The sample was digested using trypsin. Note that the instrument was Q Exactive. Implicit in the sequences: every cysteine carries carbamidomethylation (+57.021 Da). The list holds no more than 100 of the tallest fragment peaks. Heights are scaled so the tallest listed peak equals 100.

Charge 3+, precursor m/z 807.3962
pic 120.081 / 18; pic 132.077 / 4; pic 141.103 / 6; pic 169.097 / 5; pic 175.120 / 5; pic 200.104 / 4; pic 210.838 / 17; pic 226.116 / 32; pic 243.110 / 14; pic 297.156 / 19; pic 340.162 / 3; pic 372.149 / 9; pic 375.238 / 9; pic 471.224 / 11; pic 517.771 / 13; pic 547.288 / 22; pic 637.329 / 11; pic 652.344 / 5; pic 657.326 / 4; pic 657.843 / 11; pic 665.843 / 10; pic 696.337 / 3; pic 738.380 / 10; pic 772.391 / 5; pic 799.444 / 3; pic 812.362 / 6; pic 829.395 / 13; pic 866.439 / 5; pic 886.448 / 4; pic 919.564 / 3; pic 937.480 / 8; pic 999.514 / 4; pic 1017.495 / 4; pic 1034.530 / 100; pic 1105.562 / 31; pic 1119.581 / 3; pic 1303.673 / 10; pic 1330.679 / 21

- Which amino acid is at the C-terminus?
  R (arginine).

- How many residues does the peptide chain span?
  It has 21 residues.

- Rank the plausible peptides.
  - NQEVMNLFNPQAPAQTFDSIR - firm

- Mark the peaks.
  m/z 1034.53: y9
m/z 1105.56: y10
m/z 1330.68: y12
m/z 297.16: PQA internal
m/z 120.08: imm F
m/z 243.11: b2
m/z 517.77: y9++
m/z 829.40: b7
m/z 637.33: y5
m/z 471.22: b4
m/z 665.84: y12++
m/z 738.38: y6
m/z 375.24: y3
m/z 372.15: b3
m/z 937.48: y8
m/z 812.36: b7-NH3
m/z 141.10: AP-CO internal
m/z 175.12: y1
m/z 169.10: AP internal
m/z 866.44: y7
m/z 657.33: y12-NH3++
m/z 200.10: QA internal
m/z 1017.50: y9-NH3
m/z 340.16: NPQ internal